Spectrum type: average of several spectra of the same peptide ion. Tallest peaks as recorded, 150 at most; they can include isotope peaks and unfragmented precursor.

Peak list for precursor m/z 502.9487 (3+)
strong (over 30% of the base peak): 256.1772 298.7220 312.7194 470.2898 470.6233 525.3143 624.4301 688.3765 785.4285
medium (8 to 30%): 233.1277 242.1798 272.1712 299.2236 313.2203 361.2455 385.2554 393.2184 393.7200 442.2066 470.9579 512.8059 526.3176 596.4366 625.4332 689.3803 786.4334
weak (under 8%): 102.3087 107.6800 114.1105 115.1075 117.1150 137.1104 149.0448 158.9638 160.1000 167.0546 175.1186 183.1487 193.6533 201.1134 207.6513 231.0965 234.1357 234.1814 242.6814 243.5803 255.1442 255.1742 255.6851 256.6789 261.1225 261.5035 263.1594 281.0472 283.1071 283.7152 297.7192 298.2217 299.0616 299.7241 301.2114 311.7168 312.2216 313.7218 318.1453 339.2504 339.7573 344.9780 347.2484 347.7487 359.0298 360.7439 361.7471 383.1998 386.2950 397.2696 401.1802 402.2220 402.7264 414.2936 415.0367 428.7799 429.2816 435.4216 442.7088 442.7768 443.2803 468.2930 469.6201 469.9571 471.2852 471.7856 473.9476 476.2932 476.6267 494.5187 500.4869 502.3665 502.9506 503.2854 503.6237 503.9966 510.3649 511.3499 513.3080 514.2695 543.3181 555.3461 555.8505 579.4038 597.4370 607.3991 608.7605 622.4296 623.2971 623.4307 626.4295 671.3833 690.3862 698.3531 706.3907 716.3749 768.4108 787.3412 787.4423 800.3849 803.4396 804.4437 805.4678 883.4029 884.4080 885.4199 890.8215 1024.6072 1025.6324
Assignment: (+144.10)-RLPIPYGT(+79.97)LPR 99%
Calculated mass: 1505.8241 Da; Cleavages seen: 10 of 10; Source protein: Sodium channel protein type 7 subunit alpha (Scn7a, B1AYL1); Location: 50-60; Organism: Mus musculus; Order not fixed by the main ion series: none
Fragment assignments: {"175.1186": "y1", "272.1712": "y2", "385.2554": "y3", "883.4029": "y7", "442.2066": "y7++", "301.2114": "b1", "414.2936": "b2", "207.6513": "b2++", "511.3499": "b3", "256.1772": "b3++", "624.4301": "b4", "312.7194": "b4++", "361.2455": "b5++", "442.7768": "b6++", "471.2852": "b7++", "255.1442": "y2-NH3", "468.2930": "y4-H3PO4", "525.3143": "y5-H3PO4", "263.1594": "y5-H3PO4++", "688.3765": "y6-H3PO4", "785.4285": "y7-H3PO4", "393.2184": "y7-H3PO4++", "397.2696": "b2-NH3", "607.3991": "b4-NH3", "1024.6072": "b8-H3PO4", "512.8059": "b8-H3PO4++", "386.2950": "a2", "596.4366": "a4", "470.2898": "precursor-H3PO4+++", "502.9506": "precursor+++", "233.1277": "internal PY-CO", "261.1225": "internal PY", "318.1453": "internal PYG", "114.1105": "tag reporter", "115.1075": "tag reporter", "117.1150": "tag reporter", "234.1357": "internal PY-CO M+1", "256.6789": "b3++ M+1", "313.2203": "b4++ M+1", "313.7218": "b4++ M+2", "361.7471": "b5++ M+1", "393.7200": "y7-H3PO4++ M+1", "442.7088": "y7++ M+1", "443.2803": "b6++ M+1", "470.6233": "precursor-H3PO4+++ M+1", "470.9579": "precursor-H3PO4+++ M+2", "471.7856": "b7++ M+1", "513.3080": "b8-H3PO4++ M+1", "526.3176": "y5-H3PO4 M+1", "597.4370": "a4 M+1", "625.4332": "b4 M+1", "626.4295": "b4 M+2", "689.3803": "y6-H3PO4 M+1", "690.3862": "y6-H3PO4 M+2", "786.4334": "y7-H3PO4 M+1", "787.4423": "y7-H3PO4 M+2", "884.4080": "y7 M+1", "885.4199": "y7 M+2"}

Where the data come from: Taxonomy: Mus musculus. Precursors were fragmented using HCD.